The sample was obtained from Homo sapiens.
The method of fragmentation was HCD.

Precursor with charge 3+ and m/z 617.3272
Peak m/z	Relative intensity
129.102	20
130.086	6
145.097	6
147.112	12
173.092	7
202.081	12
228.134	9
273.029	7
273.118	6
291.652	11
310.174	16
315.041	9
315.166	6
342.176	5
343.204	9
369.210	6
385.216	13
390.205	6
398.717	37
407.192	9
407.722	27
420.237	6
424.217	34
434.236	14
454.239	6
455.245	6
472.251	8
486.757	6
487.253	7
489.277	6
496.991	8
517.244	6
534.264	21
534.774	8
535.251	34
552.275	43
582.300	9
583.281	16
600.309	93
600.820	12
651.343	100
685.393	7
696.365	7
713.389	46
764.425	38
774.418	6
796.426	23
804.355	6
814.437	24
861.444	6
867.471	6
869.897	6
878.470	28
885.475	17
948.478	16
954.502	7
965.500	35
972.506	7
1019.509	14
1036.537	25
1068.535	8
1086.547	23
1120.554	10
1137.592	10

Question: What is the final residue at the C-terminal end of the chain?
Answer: Lysine, i.e. K.

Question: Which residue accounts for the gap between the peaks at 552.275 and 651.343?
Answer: The interval measures 99.068 and matches valine (V), residue mass 99.068.

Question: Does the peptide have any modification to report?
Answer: No, nothing to report.

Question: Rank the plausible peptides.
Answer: KGQASQITASNLVQNYK, 0.99

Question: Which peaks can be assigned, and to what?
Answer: y1-H2O 129.102 | y1-NH3 130.086 | internal-TA-CO 145.097 | y1 147.112 | internal-TA 173.092 | internal-SN 202.081 | internal-NL 228.134 | internal-ASN 273.118 | b6-H2O++ 291.652 | y2 310.174 | internal-SNL 315.166 | internal-VQN 342.176 | b4 385.216 | b8-H2O++ 398.717 | y3-NH3 407.192 | b8++ 407.722 | y3 424.217 | b9-H2O++ 434.236 | b5-H2O 454.239 | b5 472.251 | b10++ 486.757 | y4-H2O 534.264 | b11-H2O++ 534.774 | y4-NH3 535.251 | y4 552.275 | b6-H2O 582.300 | b6-NH3 583.281 | b6 600.309 | y5 651.343 | a7 685.393 | b7-NH3 696.365 | b7 713.389 | y6 764.425 | b8-H2O 796.426 | b8 814.437 | y16++ 861.444 | b9-H2O 867.471 | y7 878.470 | b9 885.475 | y8-NH3 948.478 | b10-H2O 954.502 | y8 965.500 | b10 972.506 | y9-NH3 1019.509 | y9 1036.537 | b11-H2O 1068.535 | b11 1086.547 | y10-NH3 1120.554 | y10 1137.592